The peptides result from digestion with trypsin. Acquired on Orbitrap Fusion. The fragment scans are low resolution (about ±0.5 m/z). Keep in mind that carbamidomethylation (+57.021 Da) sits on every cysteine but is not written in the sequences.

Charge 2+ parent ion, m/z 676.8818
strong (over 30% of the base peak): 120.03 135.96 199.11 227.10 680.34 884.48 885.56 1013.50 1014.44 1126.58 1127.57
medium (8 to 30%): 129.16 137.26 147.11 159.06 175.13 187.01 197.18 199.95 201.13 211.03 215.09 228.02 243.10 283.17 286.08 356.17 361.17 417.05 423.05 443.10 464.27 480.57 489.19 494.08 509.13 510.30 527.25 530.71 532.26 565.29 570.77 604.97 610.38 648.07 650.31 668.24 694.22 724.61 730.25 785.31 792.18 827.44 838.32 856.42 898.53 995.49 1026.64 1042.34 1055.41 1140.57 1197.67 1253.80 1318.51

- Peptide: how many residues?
  A total of 12 residues.

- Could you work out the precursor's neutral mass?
  A neutral mass of 1351.749 Da follows from (m/z − 1.00728) × 2.

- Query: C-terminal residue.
  Arginine, R.

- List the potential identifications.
  LLIEGFATFVSR - 99%

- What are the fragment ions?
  {"y9": 1013.50, "y8": 884.48, "a2": 199.11, "b2": 227.10, "y10": 1126.58, "imm(F)": 120.03, "y10 iso1": 1127.57, "y9 iso1": 1014.44, "y8 iso1": 885.56, "y6": 680.34, "y7": 827.44, "y3": 361.17, "y1": 175.13, "y9-H2O": 995.49}

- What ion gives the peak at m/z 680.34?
  The peak at m/z 680.34 is y6: the last 6 residues (ATFVSR), charge 1+.

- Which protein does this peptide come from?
  G patch domain-containing protein TGH (TGH, Q8GXN9), residues 404 to 415; it is shared, with other genes numbering 4.